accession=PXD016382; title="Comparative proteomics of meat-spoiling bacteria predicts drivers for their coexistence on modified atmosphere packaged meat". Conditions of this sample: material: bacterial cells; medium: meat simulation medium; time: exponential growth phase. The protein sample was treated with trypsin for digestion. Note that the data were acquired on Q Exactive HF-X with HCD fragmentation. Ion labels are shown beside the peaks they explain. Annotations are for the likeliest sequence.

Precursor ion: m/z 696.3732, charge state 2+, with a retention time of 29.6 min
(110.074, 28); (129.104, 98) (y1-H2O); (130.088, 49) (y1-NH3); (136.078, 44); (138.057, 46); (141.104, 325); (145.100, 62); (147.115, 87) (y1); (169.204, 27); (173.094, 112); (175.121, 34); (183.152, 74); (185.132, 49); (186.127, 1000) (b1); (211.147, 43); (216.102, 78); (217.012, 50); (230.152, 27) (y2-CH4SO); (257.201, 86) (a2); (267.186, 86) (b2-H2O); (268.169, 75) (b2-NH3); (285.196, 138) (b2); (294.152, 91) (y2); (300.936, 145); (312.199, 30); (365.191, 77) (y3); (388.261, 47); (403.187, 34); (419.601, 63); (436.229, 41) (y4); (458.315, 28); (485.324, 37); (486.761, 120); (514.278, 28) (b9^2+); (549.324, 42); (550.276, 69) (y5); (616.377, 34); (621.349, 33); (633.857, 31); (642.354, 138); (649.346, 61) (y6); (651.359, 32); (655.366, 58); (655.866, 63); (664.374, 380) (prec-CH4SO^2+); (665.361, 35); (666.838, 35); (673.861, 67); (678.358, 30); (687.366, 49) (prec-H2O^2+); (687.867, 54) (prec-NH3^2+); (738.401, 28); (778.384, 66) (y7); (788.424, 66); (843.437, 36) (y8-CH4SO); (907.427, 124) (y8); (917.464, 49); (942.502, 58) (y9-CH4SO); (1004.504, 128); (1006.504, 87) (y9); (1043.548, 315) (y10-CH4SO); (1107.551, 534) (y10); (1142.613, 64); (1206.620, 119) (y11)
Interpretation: [Carbamidomethyl]-KVTVEEVNAAM[Oxidation]K
Assignment confidence: 80%
Close rivals: K[Carbamidomethyl]VTVEEVNAAM[Oxidation]K (10%)
Measured neutral mass: 1390.732 Da